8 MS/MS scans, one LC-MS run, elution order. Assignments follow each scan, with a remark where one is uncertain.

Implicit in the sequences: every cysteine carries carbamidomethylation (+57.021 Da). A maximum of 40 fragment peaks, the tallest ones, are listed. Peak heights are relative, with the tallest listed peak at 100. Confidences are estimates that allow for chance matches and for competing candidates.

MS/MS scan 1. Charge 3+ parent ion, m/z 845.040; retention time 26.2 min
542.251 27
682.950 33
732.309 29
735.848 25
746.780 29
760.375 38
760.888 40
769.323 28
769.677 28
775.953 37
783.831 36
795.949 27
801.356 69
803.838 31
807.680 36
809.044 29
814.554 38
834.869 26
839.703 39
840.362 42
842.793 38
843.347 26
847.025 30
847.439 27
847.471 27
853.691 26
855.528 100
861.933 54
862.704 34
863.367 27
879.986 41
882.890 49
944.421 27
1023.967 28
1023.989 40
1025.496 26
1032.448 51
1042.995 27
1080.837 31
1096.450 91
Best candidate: LDLEGNEYPIHSTPNCHDHER
Confidence in the match: low, 60%
Peak identities:
542.251 27 unknown
682.950 33 unknown
732.309 29 unknown
735.848 25 unknown
746.780 29 unknown
760.375 38 unknown
760.888 40 unknown
769.323 28 unknown
769.677 28 unknown
775.953 37 unknown
783.831 36 unknown
795.949 27 unknown
801.356 69 unknown
803.838 31 unknown
807.680 36 unknown
809.044 29 unknown
814.554 38 unknown
834.869 26 unknown
839.703 39 unknown
840.362 42 unknown
842.793 38 unknown
843.347 26 unknown
847.025 30 unknown
847.439 27 unknown
847.471 27 unknown
853.691 26 unknown
855.528 100 unknown
861.933 54 unknown
862.704 34 unknown
863.367 27 unknown
879.986 41 unknown
882.890 49 unknown
944.421 27 unknown
1023.967 28 unknown
1023.989 40 unknown
1025.496 26 unknown
1032.448 51 unknown
1042.995 27 unknown
1080.837 31 unknown
1096.450 91 y18++

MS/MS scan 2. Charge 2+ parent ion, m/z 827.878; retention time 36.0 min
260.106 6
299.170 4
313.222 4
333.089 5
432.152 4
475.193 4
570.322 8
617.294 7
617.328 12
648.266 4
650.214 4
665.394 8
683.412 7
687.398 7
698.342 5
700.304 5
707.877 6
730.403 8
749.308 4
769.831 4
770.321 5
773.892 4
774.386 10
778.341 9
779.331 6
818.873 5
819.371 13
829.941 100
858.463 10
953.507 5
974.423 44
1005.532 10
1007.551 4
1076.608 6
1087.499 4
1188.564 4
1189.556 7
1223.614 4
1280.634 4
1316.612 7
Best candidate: VCGDAM(ox)FQLQENVK
Confidence in the match: very high, 99%
Theoretical neutral mass: 1653.7491 Da; Bond coverage: 7 of 13
Peak identities:
260.106 6 b2
299.170 4 unknown
313.222 4 unknown
333.089 5 unknown
432.152 4 b4
475.193 4 unknown
570.322 8 unknown
617.294 7 unknown
617.328 12 y5
648.266 4 unknown
650.214 4 unknown
665.394 8 unknown
683.412 7 unknown
687.398 7 unknown
698.342 5 y12++
700.304 5 unknown
707.877 6 unknown
730.403 8 y6
749.308 4 unknown
769.831 4 y13-NH3++
770.321 5 unknown
773.892 4 unknown
774.386 10 unknown
778.341 9 y13++
779.331 6 unknown
818.873 5 p-H2O++
819.371 13 p-NH3++
829.941 100 unknown
858.463 10 y7
953.507 5 unknown
974.423 44 unknown
1005.532 10 y8
1007.551 4 unknown
1076.608 6 unknown
1087.499 4 unknown
1188.564 4 unknown
1189.556 7 unknown
1223.614 4 y10
1280.634 4 unknown
1316.612 7 unknown

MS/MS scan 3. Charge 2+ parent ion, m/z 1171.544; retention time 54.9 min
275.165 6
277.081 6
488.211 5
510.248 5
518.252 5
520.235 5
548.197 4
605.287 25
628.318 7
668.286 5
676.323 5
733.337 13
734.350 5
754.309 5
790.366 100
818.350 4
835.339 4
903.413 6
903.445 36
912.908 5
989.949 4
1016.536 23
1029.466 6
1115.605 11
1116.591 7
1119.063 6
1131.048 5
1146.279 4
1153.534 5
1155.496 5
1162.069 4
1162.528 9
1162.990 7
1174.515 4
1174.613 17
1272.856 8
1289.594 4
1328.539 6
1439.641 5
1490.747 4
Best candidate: SSLSYEDADCVVIIGGASNEAGK
Confidence in the match: high, 90%
Theoretical neutral mass: 2341.0744 Da; Bond coverage: 8 of 22
Peak identities:
275.165 6 unknown
277.081 6 unknown
488.211 5 unknown
510.248 5 unknown
518.252 5 y5
520.235 5 b5-H2O
548.197 4 unknown
605.287 25 y6
628.318 7 unknown
668.286 5 unknown
676.323 5 y7
733.337 13 y8
734.350 5 unknown
754.309 5 unknown
790.366 100 y9
818.350 4 unknown
835.339 4 b8-H2O
903.413 6 unknown
903.445 36 y10
912.908 5 unknown
989.949 4 unknown
1016.536 23 y11
1029.466 6 unknown
1115.605 11 y12
1116.591 7 unknown
1119.063 6 unknown
1131.048 5 unknown
1146.279 4 unknown
1153.534 5 unknown
1155.496 5 unknown
1162.069 4 unknown
1162.528 9 p-H2O++
1162.990 7 unknown
1174.515 4 unknown
1174.613 17 unknown
1272.856 8 unknown
1289.594 4 unknown
1328.539 6 unknown
1439.641 5 b13
1490.747 4 unknown

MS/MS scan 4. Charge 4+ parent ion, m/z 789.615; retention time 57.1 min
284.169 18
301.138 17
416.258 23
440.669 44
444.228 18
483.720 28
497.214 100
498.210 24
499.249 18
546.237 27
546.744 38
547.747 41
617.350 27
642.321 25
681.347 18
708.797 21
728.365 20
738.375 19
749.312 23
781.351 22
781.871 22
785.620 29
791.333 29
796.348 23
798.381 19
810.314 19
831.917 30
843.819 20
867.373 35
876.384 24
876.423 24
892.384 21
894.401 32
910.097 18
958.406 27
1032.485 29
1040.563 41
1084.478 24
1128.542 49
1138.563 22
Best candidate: HFDMPHDIVASEDGTVYIGDAHTNTVWK
Confidence in the match: low, 60%
Peak identities:
284.169 18 unknown
301.138 17 unknown
416.258 23 unknown
440.669 44 b7++
444.228 18 unknown
483.720 28 unknown
497.214 100 b8++
498.210 24 unknown
499.249 18 unknown
546.237 27 unknown
546.744 38 b9++
547.747 41 unknown
617.350 27 unknown
642.321 25 unknown
681.347 18 unknown
708.797 21 unknown
728.365 20 unknown
738.375 19 unknown
749.312 23 unknown
781.351 22 unknown
781.871 22 unknown
785.620 29 unknown
791.333 29 unknown
796.348 23 unknown
798.381 19 unknown
810.314 19 unknown
831.917 30 unknown
843.819 20 unknown
867.373 35 b16-H2O++
876.384 24 b16++
876.423 24 unknown
892.384 21 unknown
894.401 32 unknown
910.097 18 unknown
958.406 27 unknown
1032.485 29 y19++
1040.563 41 unknown
1084.478 24 unknown
1128.542 49 y10
1138.563 22 y21++

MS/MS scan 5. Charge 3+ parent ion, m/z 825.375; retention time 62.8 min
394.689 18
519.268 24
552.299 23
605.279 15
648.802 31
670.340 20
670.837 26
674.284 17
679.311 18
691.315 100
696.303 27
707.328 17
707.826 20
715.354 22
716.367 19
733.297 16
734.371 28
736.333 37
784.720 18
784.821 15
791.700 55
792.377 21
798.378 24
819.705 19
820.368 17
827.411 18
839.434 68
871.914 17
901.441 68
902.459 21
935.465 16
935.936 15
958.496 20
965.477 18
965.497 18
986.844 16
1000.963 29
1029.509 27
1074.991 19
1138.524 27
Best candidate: TPEFEEFNGKPDSLFFNDGQR
Confidence in the match: high, 90%
Theoretical neutral mass: 2473.1186 Da; Bond coverage: 5 of 20
Peak identities:
394.689 18 unknown
519.268 24 unknown
552.299 23 unknown
605.279 15 unknown
648.802 31 unknown
670.340 20 unknown
670.837 26 unknown
674.284 17 unknown
679.311 18 unknown
691.315 100 unknown
696.303 27 b12++
707.328 17 unknown
707.826 20 unknown
715.354 22 unknown
716.367 19 unknown
733.297 16 b6
734.371 28 unknown
736.333 37 y6
784.720 18 unknown
784.821 15 unknown
791.700 55 unknown
792.377 21 unknown
798.378 24 unknown
819.705 19 p-NH3+++
820.368 17 unknown
827.411 18 unknown
839.434 68 unknown
871.914 17 unknown
901.441 68 unknown
902.459 21 unknown
935.465 16 unknown
935.936 15 y16++
958.496 20 unknown
965.477 18 unknown
965.497 18 unknown
986.844 16 unknown
1000.963 29 unknown
1029.509 27 unknown
1074.991 19 unknown
1138.524 27 y19++

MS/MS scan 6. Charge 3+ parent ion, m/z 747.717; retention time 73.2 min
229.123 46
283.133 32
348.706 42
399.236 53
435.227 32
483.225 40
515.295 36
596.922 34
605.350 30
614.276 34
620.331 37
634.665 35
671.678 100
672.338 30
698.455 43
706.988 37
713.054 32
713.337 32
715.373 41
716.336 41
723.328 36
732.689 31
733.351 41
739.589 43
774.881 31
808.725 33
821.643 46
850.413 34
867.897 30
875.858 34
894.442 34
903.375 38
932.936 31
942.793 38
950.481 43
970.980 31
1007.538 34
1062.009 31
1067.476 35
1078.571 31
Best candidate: VELLSHFGSEHFCPLSLIR
Confidence in the match: low, 60%
Peak identities:
229.123 46 unknown
283.133 32 unknown
348.706 42 unknown
399.236 53 unknown
435.227 32 unknown
483.225 40 unknown
515.295 36 unknown
596.922 34 unknown
605.350 30 unknown
614.276 34 unknown
620.331 37 unknown
634.665 35 unknown
671.678 100 unknown
672.338 30 unknown
698.455 43 y6
706.988 37 unknown
713.054 32 unknown
713.337 32 unknown
715.373 41 unknown
716.336 41 unknown
723.328 36 unknown
732.689 31 unknown
733.351 41 unknown
739.589 43 unknown
774.881 31 unknown
808.725 33 unknown
821.643 46 unknown
850.413 34 y14++
867.897 30 unknown
875.858 34 unknown
894.442 34 unknown
903.375 38 unknown
932.936 31 unknown
942.793 38 unknown
950.481 43 y16++
970.980 31 unknown
1007.538 34 unknown
1062.009 31 unknown
1067.476 35 unknown
1078.571 31 unknown

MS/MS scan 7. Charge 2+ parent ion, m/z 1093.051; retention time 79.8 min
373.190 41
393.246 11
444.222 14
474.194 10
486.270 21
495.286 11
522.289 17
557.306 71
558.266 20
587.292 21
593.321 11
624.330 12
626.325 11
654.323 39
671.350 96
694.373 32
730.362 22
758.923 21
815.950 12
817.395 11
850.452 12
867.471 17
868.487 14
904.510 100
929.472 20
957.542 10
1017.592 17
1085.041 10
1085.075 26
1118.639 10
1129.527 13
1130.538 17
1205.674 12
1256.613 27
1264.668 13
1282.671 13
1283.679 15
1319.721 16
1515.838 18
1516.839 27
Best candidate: YFYLTQLPDGSYILNSYK
Confidence in the match: low, 60%
Peak identities:
373.190 41 unknown
393.246 11 unknown
444.222 14 unknown
474.194 10 b3
486.270 21 unknown
495.286 11 unknown
522.289 17 unknown
557.306 71 unknown
558.266 20 unknown
587.292 21 b4
593.321 11 unknown
624.330 12 y5
626.325 11 unknown
654.323 39 unknown
671.350 96 unknown
694.373 32 unknown
730.362 22 unknown
758.923 21 unknown
815.950 12 unknown
817.395 11 unknown
850.452 12 unknown
867.471 17 unknown
868.487 14 unknown
904.510 100 unknown
929.472 20 b7
957.542 10 unknown
1017.592 17 unknown
1085.041 10 unknown
1085.075 26 unknown
1118.639 10 unknown
1129.527 13 unknown
1130.538 17 unknown
1205.674 12 unknown
1256.613 27 y11
1264.668 13 unknown
1282.671 13 unknown
1283.679 15 unknown
1319.721 16 unknown
1515.838 18 unknown
1516.839 27 unknown

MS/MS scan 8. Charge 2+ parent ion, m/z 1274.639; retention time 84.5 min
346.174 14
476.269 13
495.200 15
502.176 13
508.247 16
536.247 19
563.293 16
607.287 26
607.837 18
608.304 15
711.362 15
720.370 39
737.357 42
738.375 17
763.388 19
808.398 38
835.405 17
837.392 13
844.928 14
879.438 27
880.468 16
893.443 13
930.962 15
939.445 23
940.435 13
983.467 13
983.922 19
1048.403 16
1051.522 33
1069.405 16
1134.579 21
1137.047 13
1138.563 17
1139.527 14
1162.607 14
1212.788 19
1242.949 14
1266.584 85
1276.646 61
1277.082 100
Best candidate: EPTTESLQALCALGLAMQDATLSK
Confidence in the match: low, 60%
Close rivals: EAEPQGKDRQGTRPQAQGPGEGVR - very low, 10%
Peak identities, assuming the first:
346.174 14 unknown
476.269 13 unknown
495.200 15 unknown
502.176 13 unknown
508.247 16 unknown
536.247 19 unknown
563.293 16 unknown
607.287 26 unknown
607.837 18 unknown
608.304 15 unknown
711.362 15 unknown
720.370 39 unknown
737.357 42 unknown
738.375 17 unknown
763.388 19 unknown
808.398 38 unknown
835.405 17 unknown
837.392 13 unknown
844.928 14 unknown
879.438 27 unknown
880.468 16 unknown
893.443 13 y8
930.962 15 unknown
939.445 23 b9-H2O
940.435 13 b9-NH3
983.467 13 unknown
983.922 19 unknown
1048.403 16 unknown
1051.522 33 y20-H2O++
1069.405 16 unknown
1134.579 21 y11
1137.047 13 unknown
1138.563 17 unknown
1139.527 14 unknown
1162.607 14 unknown
1212.788 19 unknown
1242.949 14 unknown
1266.584 85 unknown
1276.646 61 unknown
1277.082 100 unknown
Looks chimeric with: LCYVALDFEQEMATAASSSSLEK (2+), giving 476.269 -> y4; 607.287 -> b5; 835.405 -> b7; 879.438 -> y9

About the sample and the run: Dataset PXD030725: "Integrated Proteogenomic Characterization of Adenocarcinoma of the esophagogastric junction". The sample was prepared from Homo sapiens. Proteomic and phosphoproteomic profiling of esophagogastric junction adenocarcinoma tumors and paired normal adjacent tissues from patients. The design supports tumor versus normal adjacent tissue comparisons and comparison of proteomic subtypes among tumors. Experimental condition: material: esophagogastric junction tissue. The peptides come from proteins digested with trypsin. Recorded on autoflex.